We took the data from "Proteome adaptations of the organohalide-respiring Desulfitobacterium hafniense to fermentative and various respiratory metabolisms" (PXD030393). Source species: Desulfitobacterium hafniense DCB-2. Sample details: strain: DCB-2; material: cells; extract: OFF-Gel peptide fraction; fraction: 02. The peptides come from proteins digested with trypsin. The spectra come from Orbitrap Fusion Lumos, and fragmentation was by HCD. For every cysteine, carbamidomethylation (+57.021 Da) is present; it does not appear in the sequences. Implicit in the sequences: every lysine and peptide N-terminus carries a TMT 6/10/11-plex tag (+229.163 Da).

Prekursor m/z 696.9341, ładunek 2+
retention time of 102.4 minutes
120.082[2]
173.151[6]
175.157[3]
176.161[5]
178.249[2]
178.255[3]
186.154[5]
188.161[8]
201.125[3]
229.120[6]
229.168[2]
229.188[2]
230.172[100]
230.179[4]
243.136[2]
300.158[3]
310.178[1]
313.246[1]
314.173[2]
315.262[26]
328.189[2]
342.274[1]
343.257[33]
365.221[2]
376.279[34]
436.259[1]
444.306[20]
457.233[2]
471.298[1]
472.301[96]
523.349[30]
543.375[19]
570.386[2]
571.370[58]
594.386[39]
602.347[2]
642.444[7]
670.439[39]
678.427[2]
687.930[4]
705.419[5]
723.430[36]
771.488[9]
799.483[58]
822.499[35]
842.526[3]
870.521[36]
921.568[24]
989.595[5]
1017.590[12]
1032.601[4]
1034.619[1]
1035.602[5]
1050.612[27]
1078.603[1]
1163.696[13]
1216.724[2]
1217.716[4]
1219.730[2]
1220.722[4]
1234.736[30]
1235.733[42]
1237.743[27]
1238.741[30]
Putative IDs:
#1 LEVVEAFK (99%)
PTMs: only the fixed ones; Chemical formula: C60[13C]8H111N11[15N]2O17; Mass error: +7.6 ppm; Share of listed intensity explained: 78%; Bond coverage: 7 of 7; Protein match: DNA-directed RNA polymerase subunit beta' (rpoC, Q250N9); Species: Desulfitobacterium hafniense
Annotation: {"y(1)": 376.279, "y(2)": 523.349, "y(3)": 594.386, "y(4)": 723.430, "y(5)": 822.499, "y(6)": 921.568, "y(7)": 1050.612, "b(1)": 343.257, "b(2)": 472.301, "b(3)": 571.370, "b(4)": 670.439, "b(5)": 799.483, "b(6)": 870.521, "b(7)": 1017.590, "y(4)-H2O": 705.419, "y(7)-H2O": 1032.601, "a(1)": 315.262, "a(2)": 444.306, "a(3)": 543.375, "a(4)": 642.444, "a(5)": 771.488, "a(6)": 842.526, "a(7)": 989.595, "p-H2O++": 687.930, "int EV-CO": 201.125, "int EV": 229.120, "int VEA": 300.158, "int EVV-H2O": 310.178, "int EVV": 328.189, "int EVVE": 457.233, "F immonium": 120.082, "whole tag": 230.172}